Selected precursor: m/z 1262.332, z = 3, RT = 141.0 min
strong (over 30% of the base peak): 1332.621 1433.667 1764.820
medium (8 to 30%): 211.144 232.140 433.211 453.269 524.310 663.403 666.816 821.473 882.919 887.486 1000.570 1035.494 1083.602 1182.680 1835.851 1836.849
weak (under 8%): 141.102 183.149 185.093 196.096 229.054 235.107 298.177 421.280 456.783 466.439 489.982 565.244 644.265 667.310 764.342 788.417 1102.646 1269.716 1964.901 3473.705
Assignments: 183.15 int. PL-CO, 185.09 int. SP, 211.14 int. PL, 232.14 y2, 235.11 int. SF, 298.18 int. SPL, 421.28 int. PLPL, 433.21 int. PSFT, 453.27 int. PLLE, 524.31 int. PLLEA, 565.24 y5, 666.82 y13^2+, 764.34 y7, 882.92 y17^2+, 887.49 b9, 1000.57 b10, 1035.49 y10, 1083.60 b11-H2O, 1182.68 b12-H2O, 1269.72 b13-H2O, 1332.62 y13, 1433.67 y14, 1764.82 y17, 1835.85 y18, 1836.85 y18 isotope, 1964.90 y19
Rank 1: VLGTTSSQILTVSPLPLLEAPSFTPAEGTLQASMDGR, probability 0.90
Modified residues: none; Theoretical neutral mass: 3783.9605 Da; Cleavages seen: 11 of 36; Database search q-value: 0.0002; Source protein: FecR protein domain-containing protein (B9G79_13075, A0A1Z3NAD9); Position in protein: 481-517; Taxon: Bdellovibrio bacteriovorus

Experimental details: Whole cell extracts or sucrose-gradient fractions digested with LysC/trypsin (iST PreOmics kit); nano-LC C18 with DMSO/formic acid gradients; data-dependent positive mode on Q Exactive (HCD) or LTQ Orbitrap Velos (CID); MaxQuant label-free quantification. Conditions of this sample: organism: Bdellovibrio bacteriovorus; material: cells; extract: whole cell extract; method: Q Exactive, HCD, 120 min gradient. Proteins were subjected to digestion with trypsin. MS/MS fragmentation: HCD.